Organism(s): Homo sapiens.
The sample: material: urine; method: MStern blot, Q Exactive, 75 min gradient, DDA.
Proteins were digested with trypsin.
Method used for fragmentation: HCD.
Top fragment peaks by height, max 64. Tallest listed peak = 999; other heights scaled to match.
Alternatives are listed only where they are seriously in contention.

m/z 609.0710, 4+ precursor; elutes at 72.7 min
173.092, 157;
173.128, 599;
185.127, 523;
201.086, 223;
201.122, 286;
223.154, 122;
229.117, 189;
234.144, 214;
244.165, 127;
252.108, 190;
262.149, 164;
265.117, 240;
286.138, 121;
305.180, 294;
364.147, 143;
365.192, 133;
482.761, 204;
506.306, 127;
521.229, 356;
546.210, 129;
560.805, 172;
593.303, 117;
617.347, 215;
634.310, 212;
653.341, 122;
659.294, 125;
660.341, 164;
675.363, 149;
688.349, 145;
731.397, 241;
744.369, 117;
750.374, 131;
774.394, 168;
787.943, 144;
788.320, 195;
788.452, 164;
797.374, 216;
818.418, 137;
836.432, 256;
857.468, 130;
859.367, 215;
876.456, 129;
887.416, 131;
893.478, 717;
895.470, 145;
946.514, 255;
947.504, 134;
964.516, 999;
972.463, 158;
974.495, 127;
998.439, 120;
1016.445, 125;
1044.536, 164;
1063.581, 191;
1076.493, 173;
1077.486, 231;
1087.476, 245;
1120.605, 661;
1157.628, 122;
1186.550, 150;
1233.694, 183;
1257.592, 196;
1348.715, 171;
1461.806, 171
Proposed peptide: IAEYMNHLIDIGVAGFRIDASK (0.50); IAEYMNHLIDIGVAGFRLDASK (0.50)
Leucine and isoleucine cannot be told apart here.
Observed mass: 2432.255 Da
Peak assignments for the leading candidate: 964.516 y9; 893.478 y8; 1120.605 y11; 185.127 b2; 305.180 y3; 201.122 internal ID-CO; 731.397 y14^2; 201.086 internal AE; 617.347 y12^2; 859.367 b7; 234.144 y2; 482.761 y9^2; 1063.581 y10; 252.108 internal NH; 229.117 internal ID; 1233.694 y12; 560.805 y11^2; 1348.715 y13; 1461.806 y14; 788.452 y15^2 13C; 972.463 b8; 173.092 internal AE-CO; 787.943 y15^2; 364.147 internal AEY; 365.192 internal NHL; 750.374 y20^3; 546.210 internal YMNH; 876.456 y8-NH3; 286.138 internal DIG